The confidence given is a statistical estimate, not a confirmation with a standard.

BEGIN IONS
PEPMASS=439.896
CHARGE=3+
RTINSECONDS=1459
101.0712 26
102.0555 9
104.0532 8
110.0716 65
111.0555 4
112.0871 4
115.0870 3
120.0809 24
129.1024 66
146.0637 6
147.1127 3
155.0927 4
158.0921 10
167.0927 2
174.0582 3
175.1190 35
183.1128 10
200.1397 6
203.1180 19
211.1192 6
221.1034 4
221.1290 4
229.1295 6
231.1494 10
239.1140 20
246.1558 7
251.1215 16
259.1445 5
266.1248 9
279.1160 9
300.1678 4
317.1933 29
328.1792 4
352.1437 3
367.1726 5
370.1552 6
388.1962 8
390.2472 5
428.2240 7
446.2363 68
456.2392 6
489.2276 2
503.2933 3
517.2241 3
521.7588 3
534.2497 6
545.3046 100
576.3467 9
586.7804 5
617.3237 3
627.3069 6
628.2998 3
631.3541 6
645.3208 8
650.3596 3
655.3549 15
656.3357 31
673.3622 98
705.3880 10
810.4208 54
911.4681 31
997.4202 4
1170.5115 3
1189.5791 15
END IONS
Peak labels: y1 +R = 175.12; y2 +A = 246.16; y3 +A = 317.19; y4 +E = 446.24; y5 +V = 545.30; y6 +Q = 673.36; y7 +H = 810.42; y8 +T = 911.47; y8^2+ = 456.24; y9^2+ +M = 521.76; y10 +F = 1189.58; b5 = 645.32; y1-17 = 158.09; y2-17 = 229.13; y3-17 = 300.17; y4-18 = 428.22; y6-18 = 655.35; y6-17 = 656.34; y6-18^2+ = 328.18; y10-17^2+ = 586.78; b2-17 = 259.14; b5-18 = 627.31; a5 = 617.32; int. TH-28 = 211.12; int. TH-18 = 221.10; int. TH = 239.11; int. FM-28 = 251.12; int. HQ = 266.12; int. FM = 279.12; int. MTH-18 = 352.14; int. THQ = 367.17; int. MTH = 370.16; int. FMTH = 517.22; immonium Q = 101.07; immonium E = 102.06; immonium M = 104.05; immonium H = 110.07; immonium R-17 = 112.09; immonium F = 120.08
Hits:
#1 KFMTHQVEAAR | 0.99
Theoretical neutral mass: 1316.6659 Da; Share of listed intensity explained: 79%; Bond coverage: 10 of 10; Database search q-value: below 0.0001; Measured neutral mass: 1316.666 Da

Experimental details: Species: Schistosoma mansoni. Recorded for this sample: material: esophageal fragment; time: adult, 45 days after mouse infection. Protease for the digest: trypsin.